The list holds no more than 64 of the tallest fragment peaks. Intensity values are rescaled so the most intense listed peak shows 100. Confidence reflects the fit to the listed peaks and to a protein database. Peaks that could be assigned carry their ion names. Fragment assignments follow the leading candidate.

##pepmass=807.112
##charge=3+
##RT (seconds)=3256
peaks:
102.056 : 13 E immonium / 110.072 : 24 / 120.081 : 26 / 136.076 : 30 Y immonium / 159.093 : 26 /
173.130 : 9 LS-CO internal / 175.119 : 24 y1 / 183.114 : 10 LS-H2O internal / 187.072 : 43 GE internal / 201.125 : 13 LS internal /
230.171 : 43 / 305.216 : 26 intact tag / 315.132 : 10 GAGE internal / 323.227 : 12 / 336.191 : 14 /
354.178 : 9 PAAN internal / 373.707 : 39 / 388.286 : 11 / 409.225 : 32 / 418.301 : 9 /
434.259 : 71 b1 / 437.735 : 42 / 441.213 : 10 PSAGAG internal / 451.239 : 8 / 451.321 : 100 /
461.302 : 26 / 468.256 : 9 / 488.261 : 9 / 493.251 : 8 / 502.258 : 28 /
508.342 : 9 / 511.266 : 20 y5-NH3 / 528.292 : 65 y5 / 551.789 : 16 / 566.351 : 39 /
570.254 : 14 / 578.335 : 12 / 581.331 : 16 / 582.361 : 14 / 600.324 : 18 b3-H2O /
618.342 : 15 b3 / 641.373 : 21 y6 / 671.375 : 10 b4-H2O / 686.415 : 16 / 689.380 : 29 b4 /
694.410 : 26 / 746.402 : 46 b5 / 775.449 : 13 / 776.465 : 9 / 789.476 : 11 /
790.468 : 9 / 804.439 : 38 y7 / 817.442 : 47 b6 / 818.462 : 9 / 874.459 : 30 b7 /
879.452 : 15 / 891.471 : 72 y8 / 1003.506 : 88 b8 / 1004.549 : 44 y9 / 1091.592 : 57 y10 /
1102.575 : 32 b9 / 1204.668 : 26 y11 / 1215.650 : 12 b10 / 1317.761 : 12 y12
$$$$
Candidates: {"[+304.2071]-EPSAGAGEVLLSISYLPAANR": 0.99}
Calculated monoisotopic mass: 2418.3079 Da
Backbone bonds with an ion: 16 of 20
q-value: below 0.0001
Organism: Mus musculus
Residues whose order the peaks leave open: P2-S3, P17-N20

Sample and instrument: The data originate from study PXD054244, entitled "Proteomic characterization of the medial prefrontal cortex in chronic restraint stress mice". The specimen is from Mus musculus. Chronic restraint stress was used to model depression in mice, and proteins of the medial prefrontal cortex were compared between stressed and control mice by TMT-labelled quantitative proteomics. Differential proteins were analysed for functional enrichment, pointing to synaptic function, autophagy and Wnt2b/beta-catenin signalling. Experimental condition: material: medial prefrontal cortex. Proteolysis: trypsin. Instrument used: Orbitrap Fusion Lumos.